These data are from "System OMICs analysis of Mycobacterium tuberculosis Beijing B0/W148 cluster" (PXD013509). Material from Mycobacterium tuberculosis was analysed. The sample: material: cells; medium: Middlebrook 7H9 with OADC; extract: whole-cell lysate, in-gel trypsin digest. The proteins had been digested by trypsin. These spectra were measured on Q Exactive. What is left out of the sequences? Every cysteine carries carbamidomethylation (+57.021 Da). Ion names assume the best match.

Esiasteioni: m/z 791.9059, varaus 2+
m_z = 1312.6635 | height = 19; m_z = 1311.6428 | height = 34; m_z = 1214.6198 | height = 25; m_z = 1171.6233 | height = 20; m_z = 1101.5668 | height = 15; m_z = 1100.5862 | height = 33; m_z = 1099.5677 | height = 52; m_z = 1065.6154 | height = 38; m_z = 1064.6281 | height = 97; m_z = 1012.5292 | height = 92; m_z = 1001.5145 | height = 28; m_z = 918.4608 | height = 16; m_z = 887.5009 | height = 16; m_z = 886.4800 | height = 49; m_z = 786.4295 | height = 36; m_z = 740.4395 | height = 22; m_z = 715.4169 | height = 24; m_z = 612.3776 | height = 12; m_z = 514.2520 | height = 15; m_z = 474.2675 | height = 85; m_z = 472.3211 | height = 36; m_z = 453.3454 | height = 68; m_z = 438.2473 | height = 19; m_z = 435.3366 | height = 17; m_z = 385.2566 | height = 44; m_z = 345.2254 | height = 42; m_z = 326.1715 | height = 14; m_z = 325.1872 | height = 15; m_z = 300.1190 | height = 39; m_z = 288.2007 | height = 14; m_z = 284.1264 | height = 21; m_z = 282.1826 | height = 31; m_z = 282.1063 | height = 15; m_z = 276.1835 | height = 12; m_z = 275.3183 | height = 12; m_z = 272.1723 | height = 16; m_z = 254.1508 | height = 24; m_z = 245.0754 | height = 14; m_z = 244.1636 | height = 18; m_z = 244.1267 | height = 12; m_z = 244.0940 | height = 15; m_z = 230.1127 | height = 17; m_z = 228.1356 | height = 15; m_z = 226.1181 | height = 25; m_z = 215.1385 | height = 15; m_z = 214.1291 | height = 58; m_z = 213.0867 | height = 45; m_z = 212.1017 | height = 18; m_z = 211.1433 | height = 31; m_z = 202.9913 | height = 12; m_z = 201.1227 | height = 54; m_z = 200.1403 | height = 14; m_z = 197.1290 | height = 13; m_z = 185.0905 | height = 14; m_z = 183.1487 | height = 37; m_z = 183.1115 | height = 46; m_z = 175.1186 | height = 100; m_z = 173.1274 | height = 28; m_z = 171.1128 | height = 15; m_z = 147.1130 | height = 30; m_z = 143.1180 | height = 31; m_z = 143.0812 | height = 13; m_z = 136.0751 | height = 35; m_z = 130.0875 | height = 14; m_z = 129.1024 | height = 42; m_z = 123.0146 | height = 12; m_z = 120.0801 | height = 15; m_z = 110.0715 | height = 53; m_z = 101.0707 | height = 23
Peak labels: 175.12 y1; 472.32 y4; 715.42 y6; 1012.53 y9; 1099.57 y10; 1214.62 y11; 1311.64 y12; 201.12 b2; 183.11 b2-H2O; 254.15 b3-H2O; 173.13 a2; 244.16 a3; 282.11 int PDS-H2O; 300.12 int PDS; 101.07 imm. Q
Call: LSAPDSPEAQDLLAR [very high]
Mods: none
Molecular formula: C67H111N19O25
Precursor mass error: -1.6 ppm
Backbone bonds with an ion: 8 of 14
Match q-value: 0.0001
Source protein: ECF RNA polymerase sigma factor SigG (sigG, P9WGG5)
Precursor neutral mass: 1581.797 Da